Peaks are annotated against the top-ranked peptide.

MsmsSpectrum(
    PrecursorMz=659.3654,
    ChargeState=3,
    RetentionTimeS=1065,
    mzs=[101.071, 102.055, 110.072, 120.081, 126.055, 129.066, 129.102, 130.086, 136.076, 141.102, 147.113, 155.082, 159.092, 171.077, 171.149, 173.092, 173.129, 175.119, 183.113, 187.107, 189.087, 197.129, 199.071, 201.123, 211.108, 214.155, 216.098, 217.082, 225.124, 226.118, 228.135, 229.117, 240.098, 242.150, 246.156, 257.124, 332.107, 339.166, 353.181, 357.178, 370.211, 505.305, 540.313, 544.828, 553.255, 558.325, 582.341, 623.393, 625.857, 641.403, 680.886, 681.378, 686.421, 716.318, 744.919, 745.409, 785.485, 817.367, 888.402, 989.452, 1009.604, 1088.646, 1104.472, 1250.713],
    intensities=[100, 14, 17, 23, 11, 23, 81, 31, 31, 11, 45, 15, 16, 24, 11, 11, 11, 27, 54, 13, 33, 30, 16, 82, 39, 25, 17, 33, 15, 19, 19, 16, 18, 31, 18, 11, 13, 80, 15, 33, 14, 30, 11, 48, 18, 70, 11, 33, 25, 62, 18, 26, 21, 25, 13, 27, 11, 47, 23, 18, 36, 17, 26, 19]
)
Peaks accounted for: y1 (147.113), y6 (558.325), y7 (686.421), y8 (785.485), y10 (1009.604), y10^2 (505.305), y12^2 (582.341), y13 (1250.713), y13^2 (625.857), b2 (229.117), b3 (357.178), y1-18 (129.102), y1-17 (130.086), y6-18 (540.313), y11-18 (1088.646), y11-18^2 (544.828), y14-18^2 (680.886), y14-17^2 (681.378), y15-18^2 (744.919), y15-17^2 (745.409), b2-18 (211.108), b3-18 (339.166), a1 (102.055), a2 (201.123), internal GA (129.066), internal GP (155.082), internal SV (187.107), internal E[Dehydrated]L-28 (197.129), internal QL-28 (214.155), internal QS (216.098), internal E[Dehydrated]L (225.124), internal PGA (226.118), internal VQ (228.135), internal QL (242.150), internal QQ (257.124), internal QLQ (370.211), Imm-Q (101.071)
Putative peptide: EVQLQQSGPE[Dehydrated]LVKPGASVK
Estimated probability: 85%
Next best: something unlisted (15%)
Theoretical neutral mass: 1975.0738 Da
Error: +0.3 ppm
Explained intensity: 64%
Bond coverage: 9 of 18
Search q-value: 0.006
Observed mass: 1975.074 Da
Residues whose order the peaks leave open: E1-V2, L4-Q6, G8-P9, E10-L11, P14-V18

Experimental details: Protease for the digest: trypsin. Tandem mass spectra were obtained on Q Exactive HF by means of HCD fragmentation.